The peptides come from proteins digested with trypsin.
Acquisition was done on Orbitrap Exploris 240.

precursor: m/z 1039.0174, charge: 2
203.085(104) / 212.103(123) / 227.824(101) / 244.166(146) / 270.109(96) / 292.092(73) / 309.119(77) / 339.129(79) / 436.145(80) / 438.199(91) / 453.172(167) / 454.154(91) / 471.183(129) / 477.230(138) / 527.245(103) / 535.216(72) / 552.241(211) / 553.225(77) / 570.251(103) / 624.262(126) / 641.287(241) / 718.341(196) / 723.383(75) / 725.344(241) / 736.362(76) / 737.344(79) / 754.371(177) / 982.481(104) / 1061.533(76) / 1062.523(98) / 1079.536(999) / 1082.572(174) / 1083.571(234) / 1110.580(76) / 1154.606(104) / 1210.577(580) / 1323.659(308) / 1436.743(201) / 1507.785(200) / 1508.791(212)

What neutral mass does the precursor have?
Using (m/z − 1.00728) × 2, the mass is 2076.020 Da.

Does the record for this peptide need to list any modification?
No, none to report.

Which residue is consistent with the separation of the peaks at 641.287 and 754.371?
The spacing of 113.084 matches leucine or isoleucine (L/I), whose residue mass is 113.084.

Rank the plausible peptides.
NPDGSVALIMPGSITFDTNK
Assignment confidence: near certain

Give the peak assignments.
212.103 = b2 | 270.109 = int. PDG | 309.119 = b3-H2O | 453.172 = b5-H2O | 454.154 = b5-NH3 | 471.183 = b5 | 477.230 = y4 | 527.245 = int. PDGSVA | 552.241 = b6-H2O | 553.225 = b6-NH3 | 570.251 = b6 | 624.262 = b7-NH3 | 641.287 = b7 | 725.344 = y6 | 736.362 = b8-H2O | 737.344 = b8-NH3 | 754.371 = b8 | 982.481 = y9 | 1061.533 = y10-H2O | 1079.536 = y10 | 1210.577 = y11 | 1323.659 = y12 | 1436.743 = y13 | 1507.785 = y14 | 1508.791 = y14 iso1

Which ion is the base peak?
The ion observed at m/z 1079.536 is y10. It represents the last 10 residues (PGSITFDTNK), charge 1+.

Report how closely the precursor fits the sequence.
We calculate m/z 1039.0172, so the error is +0.2 ppm.

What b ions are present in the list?
b2, b5, b6, b7 and b8.